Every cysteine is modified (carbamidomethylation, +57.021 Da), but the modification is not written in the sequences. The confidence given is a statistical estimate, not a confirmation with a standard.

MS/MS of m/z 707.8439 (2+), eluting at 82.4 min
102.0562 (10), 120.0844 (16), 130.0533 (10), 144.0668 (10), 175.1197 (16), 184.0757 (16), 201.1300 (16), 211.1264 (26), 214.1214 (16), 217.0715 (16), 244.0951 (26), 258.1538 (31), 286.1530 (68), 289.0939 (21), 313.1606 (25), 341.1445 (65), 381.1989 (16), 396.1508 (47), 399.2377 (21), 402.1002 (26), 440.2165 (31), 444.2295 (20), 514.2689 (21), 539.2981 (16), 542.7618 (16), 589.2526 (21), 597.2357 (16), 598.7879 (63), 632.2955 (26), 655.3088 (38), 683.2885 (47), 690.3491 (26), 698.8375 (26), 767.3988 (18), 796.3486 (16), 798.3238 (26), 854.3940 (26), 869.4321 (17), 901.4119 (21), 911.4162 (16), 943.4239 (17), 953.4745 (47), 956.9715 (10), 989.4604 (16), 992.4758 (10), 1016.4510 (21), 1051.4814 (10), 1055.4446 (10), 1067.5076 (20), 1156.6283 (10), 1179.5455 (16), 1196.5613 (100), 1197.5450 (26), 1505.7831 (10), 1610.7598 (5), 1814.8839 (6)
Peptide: VWLDPNEVNEIS
Posterior probability: 0.99
Theoretical neutral mass: 1413.6776 Da
Mass error: -3.1 ppm
Matched intensity: 34%
Bond coverage: 7 of 11
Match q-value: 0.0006
Marked peaks: 1196.5613 is b10, 286.1530 is b2, 341.1445 is int PNE, 953.4745 is b8, 698.8375 is parent-H2O++, 854.3940 is b7, 901.4119 is y8, 399.2377 is b3, 514.2689 is b4, 1016.4510 is y9, 1067.5076 is b9, 1179.5455 is b10-NH3, 102.0562 is imm. E

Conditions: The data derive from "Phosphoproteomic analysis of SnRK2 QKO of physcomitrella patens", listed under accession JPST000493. The protease here was trypsin. The spectra were recorded on TripleTOF 5600.